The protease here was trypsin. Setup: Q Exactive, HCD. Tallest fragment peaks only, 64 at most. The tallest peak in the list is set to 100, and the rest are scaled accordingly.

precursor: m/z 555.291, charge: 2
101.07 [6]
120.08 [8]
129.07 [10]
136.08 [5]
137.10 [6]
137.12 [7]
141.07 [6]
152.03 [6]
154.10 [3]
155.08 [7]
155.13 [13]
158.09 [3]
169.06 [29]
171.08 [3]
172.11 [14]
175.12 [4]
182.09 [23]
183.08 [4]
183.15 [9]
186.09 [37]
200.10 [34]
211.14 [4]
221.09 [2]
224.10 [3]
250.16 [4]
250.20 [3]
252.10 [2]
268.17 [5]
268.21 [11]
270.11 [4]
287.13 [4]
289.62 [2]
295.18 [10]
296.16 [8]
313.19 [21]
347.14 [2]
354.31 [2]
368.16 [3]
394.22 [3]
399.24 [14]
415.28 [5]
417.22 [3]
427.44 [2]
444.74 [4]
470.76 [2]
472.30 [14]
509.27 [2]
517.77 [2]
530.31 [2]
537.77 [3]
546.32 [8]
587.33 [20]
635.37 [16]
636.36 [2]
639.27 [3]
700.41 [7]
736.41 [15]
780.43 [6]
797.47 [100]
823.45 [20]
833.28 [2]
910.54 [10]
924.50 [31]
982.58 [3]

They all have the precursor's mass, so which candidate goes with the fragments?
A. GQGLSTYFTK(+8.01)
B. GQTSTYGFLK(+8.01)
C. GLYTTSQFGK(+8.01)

Answer: B (GQTSTYGFLK(+8.01)). Number of matched b and y ions: 3 for A, 10 for B and 1 for C.

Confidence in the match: almost certain
Peak identities: 101.07 = imm(Q), 120.08 = imm(F), 136.08 = imm(Y), 137.12 = y1-H2O, 155.13 = y1, 158.09 = a2, 169.06 = b2-NH3, 186.09 = b2, 250.20 = y2-H2O, 268.21 = y2, 270.11 = b3-NH3, 287.13 = b3, 368.16 = internal YGF, 415.28 = y3, 472.30 = y4, 517.77 = y9-H2O++, 635.37 = y5, 736.41 = y6, 823.45 = y7, 924.50 = y8